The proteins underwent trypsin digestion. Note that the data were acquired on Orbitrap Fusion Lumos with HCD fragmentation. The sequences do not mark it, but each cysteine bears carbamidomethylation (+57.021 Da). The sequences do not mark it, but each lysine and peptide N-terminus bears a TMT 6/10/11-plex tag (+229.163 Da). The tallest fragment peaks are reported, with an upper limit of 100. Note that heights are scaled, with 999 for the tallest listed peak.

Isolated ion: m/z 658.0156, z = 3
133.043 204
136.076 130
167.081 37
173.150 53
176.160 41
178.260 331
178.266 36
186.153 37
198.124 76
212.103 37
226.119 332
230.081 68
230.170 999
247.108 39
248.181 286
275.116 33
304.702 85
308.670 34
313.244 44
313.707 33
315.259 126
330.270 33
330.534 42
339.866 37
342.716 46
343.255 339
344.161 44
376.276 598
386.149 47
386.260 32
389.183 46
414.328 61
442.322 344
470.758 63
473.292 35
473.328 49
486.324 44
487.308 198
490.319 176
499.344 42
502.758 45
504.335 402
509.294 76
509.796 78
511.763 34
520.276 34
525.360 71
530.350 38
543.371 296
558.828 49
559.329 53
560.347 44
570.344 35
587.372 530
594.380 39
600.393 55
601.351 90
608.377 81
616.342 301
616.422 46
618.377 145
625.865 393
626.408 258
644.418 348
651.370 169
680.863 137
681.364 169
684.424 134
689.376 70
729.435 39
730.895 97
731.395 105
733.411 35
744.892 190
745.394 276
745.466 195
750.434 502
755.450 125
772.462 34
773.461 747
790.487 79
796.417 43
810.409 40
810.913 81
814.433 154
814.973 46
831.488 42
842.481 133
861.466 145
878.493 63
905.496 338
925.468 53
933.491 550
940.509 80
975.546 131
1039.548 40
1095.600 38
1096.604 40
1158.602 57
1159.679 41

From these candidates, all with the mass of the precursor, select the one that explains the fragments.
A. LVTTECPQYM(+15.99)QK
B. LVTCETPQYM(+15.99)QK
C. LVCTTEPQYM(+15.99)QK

Choice A, LVTTECPQYM(+15.99)QK. Matches among the b and y ions: 13 for A, 11 for B and 10 for C.

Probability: 99%
Peaks accounted for: 133.043 = immonium C(cam); 136.076 = immonium Y; 230.170 = intact tag; 315.259 = a(1); 343.255 = b(1); 376.276 = y(1); 386.149 = CPQ internal; 389.183 = PQY internal; 414.328 = a(2); 442.322 = b(2); 486.324 = y(2)-H2O; 487.308 = y(2)-NH3; 504.335 = y(2); 511.763 = y(6)-NH3++; 520.276 = y(6)++; 525.360 = b(3)-H2O; 543.371 = b(3); 587.372 = y(3)-CH4SO; 616.422 = a(4); 626.408 = b(4)-H2O; 644.418 = b(4); 651.370 = y(3); 745.466 = a(5); 750.434 = y(4)-CH4SO; 755.450 = b(5)-H2O; 773.461 = b(5); 814.433 = y(4); 878.493 = y(5)-CH4SO; 905.496 = a(6); 925.468 = y(5)-NH3; 933.491 = b(6); 975.546 = y(6)-CH4SO; 1039.548 = y(6); 1158.602 = b(8)